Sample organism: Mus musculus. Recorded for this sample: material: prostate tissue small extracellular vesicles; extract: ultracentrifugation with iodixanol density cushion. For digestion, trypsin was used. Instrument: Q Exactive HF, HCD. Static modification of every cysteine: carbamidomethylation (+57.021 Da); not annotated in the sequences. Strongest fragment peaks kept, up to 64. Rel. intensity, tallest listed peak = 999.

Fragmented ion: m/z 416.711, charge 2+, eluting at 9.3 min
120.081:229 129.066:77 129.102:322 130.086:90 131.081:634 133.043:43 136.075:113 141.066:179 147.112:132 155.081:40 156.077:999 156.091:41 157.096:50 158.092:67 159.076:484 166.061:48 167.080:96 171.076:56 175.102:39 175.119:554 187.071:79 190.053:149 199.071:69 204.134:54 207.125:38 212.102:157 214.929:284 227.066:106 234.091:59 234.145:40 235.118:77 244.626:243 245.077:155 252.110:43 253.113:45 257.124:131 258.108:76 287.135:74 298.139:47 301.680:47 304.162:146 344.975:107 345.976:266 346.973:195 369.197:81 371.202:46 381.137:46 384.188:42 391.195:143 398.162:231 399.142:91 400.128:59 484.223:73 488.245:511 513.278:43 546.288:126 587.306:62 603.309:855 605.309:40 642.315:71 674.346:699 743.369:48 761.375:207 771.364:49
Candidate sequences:
  ASAGEIER (99%)
From protein: Seminal vesicle secretory protein 6 (Svs6, Q64356); Taxon: Mus musculus; Neutral mass: 831.407 Da; Order taken from the database: E5-I6
Interpreted peaks:
175.119 → y(1)
304.162 → y(2)
546.288 → y(4)
603.309 → y(5)
674.346 → y(6)
761.375 → y(7)
159.076 → b(2)
287.135 → b(4)
158.092 → y(1)-NH3
743.369 → y(7)-H2O
141.066 → b(2)-H2O
212.102 → b(3)-H2O
131.081 → a(2)
129.066 → internal AG
187.071 → internal GE
258.108 → internal AGE